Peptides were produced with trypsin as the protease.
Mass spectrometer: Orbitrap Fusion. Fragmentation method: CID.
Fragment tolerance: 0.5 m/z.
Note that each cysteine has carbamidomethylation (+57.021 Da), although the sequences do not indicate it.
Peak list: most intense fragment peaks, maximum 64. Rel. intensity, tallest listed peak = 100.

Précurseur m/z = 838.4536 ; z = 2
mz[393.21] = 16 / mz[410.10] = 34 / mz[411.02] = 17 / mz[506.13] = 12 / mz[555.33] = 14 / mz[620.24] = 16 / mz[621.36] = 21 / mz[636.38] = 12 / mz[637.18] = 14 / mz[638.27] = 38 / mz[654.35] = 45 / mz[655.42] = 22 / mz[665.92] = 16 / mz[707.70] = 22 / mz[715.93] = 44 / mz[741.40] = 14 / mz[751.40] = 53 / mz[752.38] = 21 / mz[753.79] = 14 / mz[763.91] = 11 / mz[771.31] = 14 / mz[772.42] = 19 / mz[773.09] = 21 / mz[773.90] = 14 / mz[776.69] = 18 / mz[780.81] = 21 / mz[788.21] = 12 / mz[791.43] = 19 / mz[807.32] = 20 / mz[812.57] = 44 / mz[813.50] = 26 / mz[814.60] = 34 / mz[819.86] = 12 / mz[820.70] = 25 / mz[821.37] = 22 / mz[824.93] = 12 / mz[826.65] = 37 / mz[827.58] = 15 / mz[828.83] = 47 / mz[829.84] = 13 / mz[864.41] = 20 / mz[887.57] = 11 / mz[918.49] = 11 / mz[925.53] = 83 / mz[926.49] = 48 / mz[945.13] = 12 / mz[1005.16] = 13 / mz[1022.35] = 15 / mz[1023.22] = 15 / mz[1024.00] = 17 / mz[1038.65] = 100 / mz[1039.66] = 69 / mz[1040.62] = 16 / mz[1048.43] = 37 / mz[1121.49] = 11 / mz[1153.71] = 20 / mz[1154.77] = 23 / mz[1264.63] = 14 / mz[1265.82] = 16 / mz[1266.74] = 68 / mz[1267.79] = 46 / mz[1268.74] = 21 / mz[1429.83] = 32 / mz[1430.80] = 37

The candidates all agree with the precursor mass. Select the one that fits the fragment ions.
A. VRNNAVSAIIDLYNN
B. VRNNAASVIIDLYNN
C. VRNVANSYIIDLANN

A, peptide VRNNAVSAIIDLYNN.

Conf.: 99%
Interpreted peaks: 410.10 -> y3, 555.33 -> b5, 620.24 -> y5-H2O, 636.38 -> b6-H2O, 638.27 -> y5, 654.35 -> b6, 655.42 -> b6 13C, 741.40 -> b7, 751.40 -> y6, 752.38 -> y6 13C, 772.42 -> b14++, 812.57 -> b8, 813.50 -> b8 13C, 864.41 -> y7, 918.49 -> y8-NH3, 925.53 -> b9, 926.49 -> b9 13C, 1038.65 -> b10, 1039.66 -> b10 13C, 1121.49 -> y10, 1153.71 -> b11, 1266.74 -> b12, 1267.79 -> b12 13C, 1429.83 -> b13